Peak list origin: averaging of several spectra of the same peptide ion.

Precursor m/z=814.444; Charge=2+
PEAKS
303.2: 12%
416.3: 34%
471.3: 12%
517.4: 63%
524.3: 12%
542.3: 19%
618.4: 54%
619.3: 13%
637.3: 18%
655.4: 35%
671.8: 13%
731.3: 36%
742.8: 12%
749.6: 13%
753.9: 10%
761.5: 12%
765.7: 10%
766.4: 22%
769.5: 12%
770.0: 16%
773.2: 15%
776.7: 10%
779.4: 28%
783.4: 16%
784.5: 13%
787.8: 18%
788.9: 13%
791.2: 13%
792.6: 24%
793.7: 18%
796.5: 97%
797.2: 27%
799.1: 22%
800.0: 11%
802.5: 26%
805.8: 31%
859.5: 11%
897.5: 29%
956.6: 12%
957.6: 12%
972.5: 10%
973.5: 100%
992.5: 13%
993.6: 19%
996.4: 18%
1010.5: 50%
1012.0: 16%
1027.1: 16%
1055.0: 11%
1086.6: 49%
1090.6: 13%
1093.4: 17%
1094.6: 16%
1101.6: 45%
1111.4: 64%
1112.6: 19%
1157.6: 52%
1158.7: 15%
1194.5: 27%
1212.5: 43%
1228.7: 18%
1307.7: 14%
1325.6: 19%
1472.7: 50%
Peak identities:
303.2 → y2
416.3 → y3
471.3 → b5
517.4 → y4
524.3 → b6-H2O
542.3 → b6
618.4 → y5
619.3 → y5 isotope
637.3 → b7-H2O
655.4 → b7
731.3 → y6
769.5 → b8
805.8 → prec-H2O++
859.5 → y7
897.5 → b9
973.5 → y8
992.5 → b10-H2O
993.6 → b10-NH3
1010.5 → b10
1086.6 → y9
1111.4 → b11
1112.6 → b11 isotope
1157.6 → y10
1158.7 → y10 isotope
1194.5 → b12-H2O
1212.5 → b12
1228.7 → y11
1307.7 → b13-H2O
1325.6 → b13
1472.7 → b14
Rank 1: ASQLAAINQLTTLFH, probability 99%
PTMs: none
Formula: C73H118N20O22
Calculated monoisotopic mass: 1626.8730 Da
Backbone bonds with an ion: 11 of 14
Protein: Probable acetolactate synthase small subunit (SPBC14C8.04, O60086)
Residues: 203-217
Protein's organism: Schizosaccharomyces pombe
Order not shown by the fragments: A1-L4

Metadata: Source species: Schizosaccharomyces pombe. Ions fragmented via CID. Expect fragment mass errors of up to 0.5 m/z.